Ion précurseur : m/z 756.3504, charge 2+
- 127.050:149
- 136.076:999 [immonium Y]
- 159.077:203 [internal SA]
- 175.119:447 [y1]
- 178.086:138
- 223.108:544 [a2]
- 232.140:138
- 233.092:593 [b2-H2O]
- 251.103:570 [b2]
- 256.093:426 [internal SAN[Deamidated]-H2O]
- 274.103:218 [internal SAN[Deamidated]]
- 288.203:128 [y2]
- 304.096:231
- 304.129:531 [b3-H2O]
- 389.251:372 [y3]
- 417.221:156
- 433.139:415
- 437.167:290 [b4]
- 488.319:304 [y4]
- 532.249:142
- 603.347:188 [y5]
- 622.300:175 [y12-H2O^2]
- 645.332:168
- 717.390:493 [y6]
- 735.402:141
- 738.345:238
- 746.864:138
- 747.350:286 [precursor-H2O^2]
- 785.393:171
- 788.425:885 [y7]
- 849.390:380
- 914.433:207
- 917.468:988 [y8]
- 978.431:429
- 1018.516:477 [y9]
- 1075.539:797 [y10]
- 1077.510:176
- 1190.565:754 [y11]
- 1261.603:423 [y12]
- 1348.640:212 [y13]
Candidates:
- YSAN[Deamidated]GTEANDVTLR	0.99
PTMs: deamidation on N4; Calculated monoisotopic mass: 1510.6900 Da; Error: -2.5 ppm

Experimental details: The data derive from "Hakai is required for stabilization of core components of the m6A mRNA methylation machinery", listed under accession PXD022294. The sample derives from Drosophila melanogaster. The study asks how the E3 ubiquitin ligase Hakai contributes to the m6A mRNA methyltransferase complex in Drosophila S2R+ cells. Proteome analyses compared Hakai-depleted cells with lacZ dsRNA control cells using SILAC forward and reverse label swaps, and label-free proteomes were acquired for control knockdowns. Conditions of this sample: strain: S2R+; material: cells; genotype: control knockdown (lacZ dsRNA). Digestion protease: trypsin. Recorded with HCD fragmentation (instrument: Q Exactive Plus).